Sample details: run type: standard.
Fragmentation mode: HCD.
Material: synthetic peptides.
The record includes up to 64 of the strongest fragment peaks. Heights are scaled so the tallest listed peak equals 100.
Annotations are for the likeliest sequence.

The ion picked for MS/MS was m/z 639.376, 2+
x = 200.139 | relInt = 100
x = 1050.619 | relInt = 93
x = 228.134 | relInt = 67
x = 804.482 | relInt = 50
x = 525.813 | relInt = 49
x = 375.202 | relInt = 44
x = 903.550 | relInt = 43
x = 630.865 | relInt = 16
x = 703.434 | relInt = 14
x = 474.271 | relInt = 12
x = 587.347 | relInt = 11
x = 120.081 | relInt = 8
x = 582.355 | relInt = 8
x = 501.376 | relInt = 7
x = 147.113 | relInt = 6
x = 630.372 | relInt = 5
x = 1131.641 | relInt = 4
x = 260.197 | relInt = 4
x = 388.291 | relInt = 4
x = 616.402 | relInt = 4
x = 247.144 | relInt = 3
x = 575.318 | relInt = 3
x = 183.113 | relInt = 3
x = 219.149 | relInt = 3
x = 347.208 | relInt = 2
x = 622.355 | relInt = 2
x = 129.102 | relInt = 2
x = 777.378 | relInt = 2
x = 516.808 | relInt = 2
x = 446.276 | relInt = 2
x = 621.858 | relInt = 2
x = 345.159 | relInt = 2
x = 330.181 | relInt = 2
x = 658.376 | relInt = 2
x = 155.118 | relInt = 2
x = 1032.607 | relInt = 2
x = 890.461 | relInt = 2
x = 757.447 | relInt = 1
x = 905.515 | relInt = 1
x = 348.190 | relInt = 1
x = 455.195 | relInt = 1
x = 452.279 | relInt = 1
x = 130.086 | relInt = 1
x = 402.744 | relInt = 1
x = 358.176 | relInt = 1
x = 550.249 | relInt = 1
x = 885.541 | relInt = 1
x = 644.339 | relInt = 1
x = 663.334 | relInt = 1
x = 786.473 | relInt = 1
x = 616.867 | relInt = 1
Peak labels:
y1 +K: 147.113
y2 +I: 260.197
y3 +K: 388.291
y4 +I: 501.376
y5 +D: 616.402
y6 +S: 703.434
y7 +T: 804.482
y7(2+): 402.744
y8 +V: 903.550
y8(2+): 452.279
y9 +F: 1050.619
y9(2+): 525.813
y10(2+) +I: 582.355
b2 +NI: 228.134
b3 +F: 375.202
b4 +V: 474.271
b5 +T: 575.318
b7 +SD: 777.378
b8 +I: 890.461
b10 +KI: 1131.641
y1-H2O: 129.102
y1-NH3: 130.086
y7-H2O: 786.473
y8-H2O: 885.541
y9-H2O: 1032.607
y9-H2O(2+): 516.808
b3-NH3: 358.176
b6-H2O: 644.339
a2: 200.139
a3: 347.208
a4: 446.276
p-H2O(2+): 630.372
p-NH3(2+): 630.865
internal FV-CO: 219.149
internal FV: 247.144
internal FVT-H2O: 330.181
internal FVT: 348.190
immonium F: 120.081
ID: NIFVTSDIKIK
Estimated probability: 0.99
Formula: C59H100N14O17
Monoisotopic mass: 1276.7391 Da
Explained intensity: 95%
Bond coverage: 10 of 10
Measured neutral mass: 1276.737 Da
Residues the ladder does not order: none